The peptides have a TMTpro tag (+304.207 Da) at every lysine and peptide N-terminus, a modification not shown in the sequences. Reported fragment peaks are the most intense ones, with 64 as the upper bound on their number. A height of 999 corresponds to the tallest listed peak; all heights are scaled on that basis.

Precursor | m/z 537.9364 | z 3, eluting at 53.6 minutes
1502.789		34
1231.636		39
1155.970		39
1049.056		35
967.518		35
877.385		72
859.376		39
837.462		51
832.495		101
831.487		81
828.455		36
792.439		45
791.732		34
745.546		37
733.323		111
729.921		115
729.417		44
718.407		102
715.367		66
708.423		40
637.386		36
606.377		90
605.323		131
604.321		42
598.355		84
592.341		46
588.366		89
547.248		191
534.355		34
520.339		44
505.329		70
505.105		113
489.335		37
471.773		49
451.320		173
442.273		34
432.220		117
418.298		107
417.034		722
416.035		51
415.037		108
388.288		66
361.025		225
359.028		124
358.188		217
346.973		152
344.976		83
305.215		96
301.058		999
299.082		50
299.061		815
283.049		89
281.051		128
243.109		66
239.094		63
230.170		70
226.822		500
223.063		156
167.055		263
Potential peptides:
- LSTEGSWDEGAR [very likely, 90%]
Mods: only the fixed ones; Monoisotopic mass: 1610.7861 Da; Mass error: +0.8 ppm; Bonds covered: 8 of 11; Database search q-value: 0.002; Protein: AsmA-like C-terminal domain-containing protein (Bd2199, Q6ML23); Protein positions: 606-617; Protein's organism: Bdellovibrio bacteriovorus; Stretches of unproven order: E9-R12
Annotation:
- tag ion, 305.22
- b1, 418.30
- y4, 432.22
- b2, 505.33
- y5, 547.25
- b3-H2O, 588.37
- b3, 606.38
- y6, 733.32
- b5, 792.44
- y8-H2O, 859.38
- y8, 877.39

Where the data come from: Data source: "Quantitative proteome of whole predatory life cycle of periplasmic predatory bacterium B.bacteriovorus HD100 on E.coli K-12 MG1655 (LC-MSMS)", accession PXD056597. Sample source (organism): Bdellovibrio bacteriovorus HD100. Conditions of this sample: strain: HD100 and K-12 MG1655; material: cell pellet; genotype: wild type; medium: Ca/HEPES buffer. Digested with trypsin. For these measurements the instrument was Orbitrap Fusion Lumos.